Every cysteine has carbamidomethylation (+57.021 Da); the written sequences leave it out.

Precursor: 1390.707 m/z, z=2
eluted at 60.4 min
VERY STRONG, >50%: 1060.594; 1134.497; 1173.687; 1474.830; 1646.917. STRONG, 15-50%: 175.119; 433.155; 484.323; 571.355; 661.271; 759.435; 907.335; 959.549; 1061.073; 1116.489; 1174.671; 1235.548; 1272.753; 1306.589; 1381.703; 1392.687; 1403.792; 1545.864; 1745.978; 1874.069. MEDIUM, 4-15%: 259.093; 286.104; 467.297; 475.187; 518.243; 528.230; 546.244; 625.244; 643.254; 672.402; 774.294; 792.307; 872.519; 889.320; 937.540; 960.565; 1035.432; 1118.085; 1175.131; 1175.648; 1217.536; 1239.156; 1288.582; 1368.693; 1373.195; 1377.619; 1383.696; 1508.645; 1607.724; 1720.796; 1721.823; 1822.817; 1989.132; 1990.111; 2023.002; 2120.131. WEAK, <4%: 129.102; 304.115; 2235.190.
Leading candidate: SSEELDMDKVTAAMVLTSLSTSPLVR [confident, 99%]
PTMs: none
Molecular formula: C117H202N30O43S2
Calculated monoisotopic mass: 2779.3983 Da
Bond coverage: 21 of 25
From protein: Zinc finger protein 704 (ZNF704, Q6ZNC4)
Residues: 76-101
Taxon: Homo sapiens
Ion assignments:
y1	175.12
int. EE	259.09
b3-H2O	286.10
b3	304.12
b4	433.16
y4-NH3	467.30
int. LDMD	475.19
y4	484.32
a5	518.24
b5-H2O	528.23
b5	546.24
y5	571.36
b6-H2O	643.25
b6	661.27
y6	672.40
y7	759.44
b7-H2O	774.29
b7	792.31
y8	872.52
b8-H2O	889.32
b8	907.34
y18²⁺	937.54
y9	959.55
b9	1035.43
y10	1060.59
b10-H2O	1116.49
y21²⁺	1118.09
b10	1134.50
y11	1173.69
b11-H2O	1217.54
b11	1235.55
y23²⁺	1239.16
y12	1272.75
b12-H2O	1288.58
b12	1306.59
b13	1377.62
prec-H2O²⁺	1381.70
y13	1403.79
y14	1474.83
b14	1508.65
y15	1545.86
b15	1607.72
y16	1646.92
b16	1720.80
y17	1745.98
y18	1874.07
y19	1989.13
y20	2120.13
y21	2235.19

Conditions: The sample originates from Homo sapiens. Digestion of the proteins employed trypsin. Fragmentation was done with HCD.